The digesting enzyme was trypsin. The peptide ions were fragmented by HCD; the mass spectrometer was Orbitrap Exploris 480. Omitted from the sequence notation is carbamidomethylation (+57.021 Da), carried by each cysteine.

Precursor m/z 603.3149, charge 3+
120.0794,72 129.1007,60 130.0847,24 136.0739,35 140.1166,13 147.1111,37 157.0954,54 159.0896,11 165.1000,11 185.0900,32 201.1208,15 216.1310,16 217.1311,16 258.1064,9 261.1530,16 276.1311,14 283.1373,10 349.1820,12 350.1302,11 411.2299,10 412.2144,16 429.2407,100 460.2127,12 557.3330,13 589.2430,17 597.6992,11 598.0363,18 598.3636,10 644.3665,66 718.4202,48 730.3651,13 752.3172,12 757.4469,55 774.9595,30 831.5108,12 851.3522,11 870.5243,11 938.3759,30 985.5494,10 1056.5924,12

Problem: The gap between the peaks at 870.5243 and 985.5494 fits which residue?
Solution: A gap of 115.0251 fits aspartate (D), residue mass 115.0269.

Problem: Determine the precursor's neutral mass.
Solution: 1806.923 Da, where the mass equals 3 times (m/z − 1.00728).

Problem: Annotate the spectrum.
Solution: y1 +K (147.11); y2 +N (261.15); y4 +PA (429.24); y5 +K (557.33); y6 +S (644.37); y7 +L (757.45); y8 +I (870.52); y9 +D (985.55); y10 +A (1056.59); b2 +SP (185.09); b4 +FQ (460.21); b6 +EY (752.32); b8 +AD (938.38); y1-H2O (129.10); y1-NH3 (130.08); y4-H2O (411.23); y4-NH3 (412.21); y13-NH3++ (730.37); a2 (157.10); LS internal (201.12); SK internal (216.13); QE internal (258.11); FQ internal (276.13); PAN internal (283.14); YAD internal (350.13); immonium F (120.08); immonium Y (136.07)

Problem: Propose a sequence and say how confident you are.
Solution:
  SPFQEYADILSKPANK, probability 99%

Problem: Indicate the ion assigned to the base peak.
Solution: Peak m/z 429.2407 -> y4: the last 4 residues (PANK), charge 1+.

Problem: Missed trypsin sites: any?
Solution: It has none.

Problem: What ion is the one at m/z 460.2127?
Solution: m/z 460.2127, ion b4, the first 4 residues (SPFQ), charge 1+.